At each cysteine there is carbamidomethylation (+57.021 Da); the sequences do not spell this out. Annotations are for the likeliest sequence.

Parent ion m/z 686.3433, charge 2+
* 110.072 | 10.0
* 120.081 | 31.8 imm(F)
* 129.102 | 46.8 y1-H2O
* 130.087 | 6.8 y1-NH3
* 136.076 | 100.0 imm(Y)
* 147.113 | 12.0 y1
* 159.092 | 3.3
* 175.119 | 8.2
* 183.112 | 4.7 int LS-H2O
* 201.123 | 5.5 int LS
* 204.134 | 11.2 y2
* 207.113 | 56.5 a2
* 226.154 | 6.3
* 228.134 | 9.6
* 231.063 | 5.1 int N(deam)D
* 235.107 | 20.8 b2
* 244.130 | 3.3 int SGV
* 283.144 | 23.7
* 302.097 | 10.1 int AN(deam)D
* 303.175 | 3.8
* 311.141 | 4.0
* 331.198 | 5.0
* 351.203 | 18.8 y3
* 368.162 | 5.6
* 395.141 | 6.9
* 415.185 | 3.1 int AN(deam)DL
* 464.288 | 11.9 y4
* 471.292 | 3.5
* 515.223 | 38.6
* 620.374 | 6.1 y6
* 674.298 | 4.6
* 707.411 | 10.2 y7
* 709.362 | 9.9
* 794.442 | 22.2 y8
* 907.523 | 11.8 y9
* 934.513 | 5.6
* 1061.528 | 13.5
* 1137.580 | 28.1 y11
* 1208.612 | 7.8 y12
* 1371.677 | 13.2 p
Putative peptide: YAN(deam)DLSSGVIFGK
Confidence in the match: 98%
Other contenders: none
Formula: C62H94N14O21; Error: +0.2 ppm; Protein match: Cytosol aminopeptidase domain-containing protein (LOC112272028, I1IDF4); Neutral mass: 1370.672 Da

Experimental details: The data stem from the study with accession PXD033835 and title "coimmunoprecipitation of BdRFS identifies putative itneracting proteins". Biological source: Brachypodium distachyon. Sample conditions: material: leaf; health: healthy; extract: co-immunoprecipitation eluate, in-gel trypsin digest. Protease used: trypsin. The measurements were made on Q Exactive HF. Where isotope peaks gave a fragment's charge, it was converted to its singly charged m/z.